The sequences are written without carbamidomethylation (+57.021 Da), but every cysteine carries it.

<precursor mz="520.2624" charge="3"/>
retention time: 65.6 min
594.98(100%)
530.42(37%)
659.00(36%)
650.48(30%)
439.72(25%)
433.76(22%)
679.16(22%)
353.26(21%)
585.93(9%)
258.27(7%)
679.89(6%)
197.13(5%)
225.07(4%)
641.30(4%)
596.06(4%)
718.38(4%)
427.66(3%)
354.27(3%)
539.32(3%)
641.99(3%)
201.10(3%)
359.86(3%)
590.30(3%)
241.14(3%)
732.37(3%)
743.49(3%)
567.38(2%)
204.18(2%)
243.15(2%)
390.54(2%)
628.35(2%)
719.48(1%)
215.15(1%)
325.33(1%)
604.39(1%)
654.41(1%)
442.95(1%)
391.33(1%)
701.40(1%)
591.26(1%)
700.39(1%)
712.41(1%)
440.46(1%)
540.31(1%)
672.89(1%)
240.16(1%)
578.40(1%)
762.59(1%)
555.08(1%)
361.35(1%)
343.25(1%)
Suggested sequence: EIQEIDLNDREGK 99%
Formula: C64H107N19O26
Calculated mass: 1557.7635 Da
Precursor mass error: +1.2 ppm
Intensity explained: 67%
Protein: Uncharacterized protein (Bd1184, Q6MNQ6)
Species: Bdellovibrio bacteriovorus
Order not shown by the fragments: E1-I2, I5-L7, N8-K13
What each peak is: 718.38 -> y6, 359.86 -> y6^2+, 530.42 -> y9^2+, 594.98 -> y10^2+, 659.00 -> y11^2+, 439.72 -> y11^3+, 585.93 -> y10-H2O^2+, 433.76 -> y11-H2O^3+, 225.07 -> b2-H2O, 353.26 -> b3-H2O, 354.27 -> b3-H2O isotope, 719.48 -> y6 isotope

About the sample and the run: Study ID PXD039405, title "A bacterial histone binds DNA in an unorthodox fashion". Sample conditions: organism: Bdellovibrio bacteriovorus; material: cells; extract: sucrose gradient top fraction (soluble cytosolic proteins); method: LTQ Orbitrap Velos, CID, 120 min stepped gradient. The digesting enzyme was trypsin. How were the ions fragmented? By CID. Low-resolution MS/MS; allow 0.5 m/z on fragment masses.